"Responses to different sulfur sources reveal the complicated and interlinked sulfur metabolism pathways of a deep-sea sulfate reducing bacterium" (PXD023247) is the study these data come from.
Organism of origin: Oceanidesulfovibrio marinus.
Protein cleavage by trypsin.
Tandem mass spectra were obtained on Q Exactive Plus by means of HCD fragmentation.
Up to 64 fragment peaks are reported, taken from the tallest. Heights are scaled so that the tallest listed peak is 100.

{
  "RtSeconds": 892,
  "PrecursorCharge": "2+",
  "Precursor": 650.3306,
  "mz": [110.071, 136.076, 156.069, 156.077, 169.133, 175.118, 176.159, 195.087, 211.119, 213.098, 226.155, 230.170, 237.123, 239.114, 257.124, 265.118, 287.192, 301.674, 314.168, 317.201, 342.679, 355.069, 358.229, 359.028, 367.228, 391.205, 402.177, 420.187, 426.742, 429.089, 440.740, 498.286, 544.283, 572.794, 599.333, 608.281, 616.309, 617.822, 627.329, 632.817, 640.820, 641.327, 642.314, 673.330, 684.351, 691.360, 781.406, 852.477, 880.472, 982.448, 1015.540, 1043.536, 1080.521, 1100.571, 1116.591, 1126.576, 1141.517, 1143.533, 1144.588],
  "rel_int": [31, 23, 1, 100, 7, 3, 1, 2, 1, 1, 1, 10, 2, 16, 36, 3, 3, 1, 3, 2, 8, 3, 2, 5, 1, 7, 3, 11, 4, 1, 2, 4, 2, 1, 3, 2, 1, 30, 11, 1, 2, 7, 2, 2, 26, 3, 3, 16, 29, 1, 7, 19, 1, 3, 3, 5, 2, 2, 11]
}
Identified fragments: y1 156.077; y2 257.124; y3 420.187; y5 616.309; y6 673.330; b1 287.192; b3 498.286; b4 627.329; b5 684.351; b6 781.406; b7 880.472; b8 1043.536; b9 1144.588; y2-H2O 239.114; y3-H2O 402.177; b9-H2O 1126.576; a4 599.333; a7 852.477; a8 1015.540; a9 1116.591; prec-H2O^2+ 641.327; internal YT-CO 237.123; internal YT 265.118; imm(H) 110.071; imm(Y) 136.076; whole tag 230.170
Peptide candidates:
#1 [TMT6plex]-GPNEGPVYTH	0.99
Modified residues: a TMT 6/10/11-plex tag on the N-terminus | Molecular formula: C55[13C]4H87N14[15N]O18 | Bond coverage: 8 of 9 | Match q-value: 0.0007 | Taxon: Oceanidesulfovibrio marinus | Observed mass: 1298.647 Da | Specificity: one end was not made by the enzyme | Order not shown by the fragments: P2-N3